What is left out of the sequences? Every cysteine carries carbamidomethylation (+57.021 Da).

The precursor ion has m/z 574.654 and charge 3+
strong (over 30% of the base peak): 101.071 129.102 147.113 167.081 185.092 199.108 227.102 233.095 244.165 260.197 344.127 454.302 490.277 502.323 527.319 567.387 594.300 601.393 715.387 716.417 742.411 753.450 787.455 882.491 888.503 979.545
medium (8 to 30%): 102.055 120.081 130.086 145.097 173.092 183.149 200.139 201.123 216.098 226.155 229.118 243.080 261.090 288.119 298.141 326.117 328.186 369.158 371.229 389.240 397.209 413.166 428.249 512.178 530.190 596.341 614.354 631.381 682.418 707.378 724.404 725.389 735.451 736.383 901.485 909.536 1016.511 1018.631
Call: AKVEVSQPEADLPLPK at M+1, probability 90%
Modifications: none; Calculated mass: 1719.9407 Da; Cleavages seen: 12 of 15; Observed mass: 1720.940 Da (M+1 peak); Order not fixed by the main ion series: A1-K2, V3-E4, P13-L14
Labelled peaks:
Q immonium: 101.071
E immonium: 102.055
y1-H2O: 129.102
y1-NH3: 130.086
y1: 147.113
b2: 200.139
y2-H2O: 226.155
y2: 244.165
internal PEA: 298.141
internal VEV: 328.186
internal ADLP: 397.209
internal PEAD: 413.166
b4: 428.249
y4: 454.302
y9²⁺: 490.277
b5: 527.319
y5: 567.387
b6-H2O: 596.341
b6: 614.354
y6: 682.418
b7-H2O: 724.404
b7-NH3: 725.389
b7: 742.411
y7: 753.450
y8: 882.491
y9: 979.545

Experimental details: Taxon: Homo sapiens. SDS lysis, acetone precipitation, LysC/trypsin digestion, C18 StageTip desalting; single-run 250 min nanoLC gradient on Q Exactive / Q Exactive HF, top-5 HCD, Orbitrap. Sample details: material: cell line; strain: PEO1. The proteins underwent trypsin digestion. Fragmentation used: HCD.